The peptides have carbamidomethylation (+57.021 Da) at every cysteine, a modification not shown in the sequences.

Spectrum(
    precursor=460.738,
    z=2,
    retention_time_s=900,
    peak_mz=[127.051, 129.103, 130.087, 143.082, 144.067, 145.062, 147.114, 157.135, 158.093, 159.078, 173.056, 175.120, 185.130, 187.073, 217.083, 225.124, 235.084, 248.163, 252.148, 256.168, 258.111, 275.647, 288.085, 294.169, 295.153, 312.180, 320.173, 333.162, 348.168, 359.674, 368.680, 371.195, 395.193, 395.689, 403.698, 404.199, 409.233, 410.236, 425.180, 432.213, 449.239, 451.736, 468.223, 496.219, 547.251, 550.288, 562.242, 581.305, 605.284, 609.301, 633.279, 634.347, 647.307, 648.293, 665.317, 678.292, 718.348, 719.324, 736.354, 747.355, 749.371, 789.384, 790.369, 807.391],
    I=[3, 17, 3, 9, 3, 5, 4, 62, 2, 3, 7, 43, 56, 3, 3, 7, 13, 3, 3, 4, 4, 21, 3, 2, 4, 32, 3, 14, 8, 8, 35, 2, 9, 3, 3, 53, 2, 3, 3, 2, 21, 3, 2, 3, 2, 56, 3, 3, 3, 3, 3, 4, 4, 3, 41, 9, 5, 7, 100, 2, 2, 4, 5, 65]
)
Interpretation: LAADTHHR
Probability correct: 99%
Molecular formula: C38H61N15O12
Monoisotopic mass: 919.4624 Da
Share of listed intensity explained: 85%
Termini: one end was not made by the enzyme
Annotated peaks:
143.082,internal AA
157.135,a2
158.093,y1-17
159.078,internal AD-28
175.120,y1
185.130,b2
187.073,internal AD
217.083,internal DT
256.168,b3
258.111,internal AAD
275.647,y4^2
294.169,y2-18
295.153,y2-17
312.180,y2
333.162,y5^2
359.674,y6-18^2
368.680,y6^2
371.195,b4
395.193,y7-18^2
395.689,y7-17^2
404.199,y7^2
425.180,internal ADTH
432.213,y3-17
449.239,y3
451.736,prec-18^2
550.288,y4
581.305,a6
609.301,b6
647.307,y5-18
648.293,y5-17
665.317,y5
718.348,y6-18
719.324,y6-17
736.354,y6
789.384,y7-18
790.369,y7-17
807.391,y7

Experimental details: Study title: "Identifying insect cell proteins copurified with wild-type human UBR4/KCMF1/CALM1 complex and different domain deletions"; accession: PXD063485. Source species: Trichoplusia ni. Human UBR4/KCMF1/CALM1 E4 ubiquitin ligase complexes (wild type and deletions of the KCMF1 ZZ-DZB domain, the UBR4 BS2 domain or the UBR4 UBL domain) were purified from insect cells. LC-MS identified insect proteins that copurify with the complexes, looking for proteins lost on domain deletion. Digests with three proteases were used to map the native N-termini of the copurified proteins. Each run is a combined search result covering several complex variants. Conditions of this sample: strain: High Five cells; material: purified recombinant human UBR4/KCMF1/CALM1 complex with copurified insect proteins; extract: HisTrap affinity and size-exclusion purification. Enzyme used for proteolysis: trypsin. Run on Orbitrap Exploris 480, fragmented with HCD.